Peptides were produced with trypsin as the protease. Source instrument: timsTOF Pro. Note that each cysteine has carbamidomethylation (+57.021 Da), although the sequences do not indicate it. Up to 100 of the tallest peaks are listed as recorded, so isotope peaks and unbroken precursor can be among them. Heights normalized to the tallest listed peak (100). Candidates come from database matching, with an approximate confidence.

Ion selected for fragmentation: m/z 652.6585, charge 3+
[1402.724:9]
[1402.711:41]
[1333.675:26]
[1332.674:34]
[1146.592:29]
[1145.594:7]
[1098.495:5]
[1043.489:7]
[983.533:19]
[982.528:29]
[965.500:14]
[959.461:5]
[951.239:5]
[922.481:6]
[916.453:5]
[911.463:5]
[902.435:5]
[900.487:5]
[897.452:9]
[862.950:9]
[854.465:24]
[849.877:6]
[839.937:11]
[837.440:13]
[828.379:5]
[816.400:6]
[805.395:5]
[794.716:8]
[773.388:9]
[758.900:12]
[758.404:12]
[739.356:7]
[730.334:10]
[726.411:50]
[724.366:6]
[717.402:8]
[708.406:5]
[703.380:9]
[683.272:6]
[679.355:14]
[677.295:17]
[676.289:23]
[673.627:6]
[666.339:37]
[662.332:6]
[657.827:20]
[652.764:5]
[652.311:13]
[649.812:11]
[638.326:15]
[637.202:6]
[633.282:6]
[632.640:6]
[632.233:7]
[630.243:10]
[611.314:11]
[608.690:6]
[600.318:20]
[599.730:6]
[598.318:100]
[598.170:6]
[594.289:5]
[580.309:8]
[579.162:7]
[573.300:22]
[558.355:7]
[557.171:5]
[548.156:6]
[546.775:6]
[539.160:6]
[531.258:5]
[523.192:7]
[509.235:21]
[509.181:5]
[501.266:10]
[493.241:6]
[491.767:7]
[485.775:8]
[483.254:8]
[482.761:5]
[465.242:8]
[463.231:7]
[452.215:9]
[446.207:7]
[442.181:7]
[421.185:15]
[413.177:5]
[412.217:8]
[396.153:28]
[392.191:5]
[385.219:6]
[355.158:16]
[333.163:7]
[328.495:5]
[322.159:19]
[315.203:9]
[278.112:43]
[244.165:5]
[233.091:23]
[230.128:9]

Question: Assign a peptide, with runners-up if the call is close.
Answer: YNYLAWYQQKPGEAPK 0.99

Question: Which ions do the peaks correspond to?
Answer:
- 244.165: y2
- 278.112: b2
- 315.203: y3
- 355.158: int(PGEA)
- 385.219: int(QQK)
- 412.217: int(KPGE)
- 413.177: a3
- 421.185: int(AWY)
- 452.215: int(PGEAP)
- 482.761: y9-H2O++
- 483.254: y5-H2O
- 491.767: y9++
- 501.266: y5
- 573.300: y10++
- 580.309: y6-H2O
- 598.318: y6
- 657.827: y11-NH3++
- 666.339: y11++
- 708.406: y7-H2O
- 726.411: y7
- 758.404: y13++
- 758.900: y13++ M+1
- 837.440: y8-NH3
- 839.937: y14++
- 854.465: y8
- 965.500: y9-NH3
- 982.528: y9
- 983.533: y9 M+1
- 1145.594: y10
- 1402.711: y12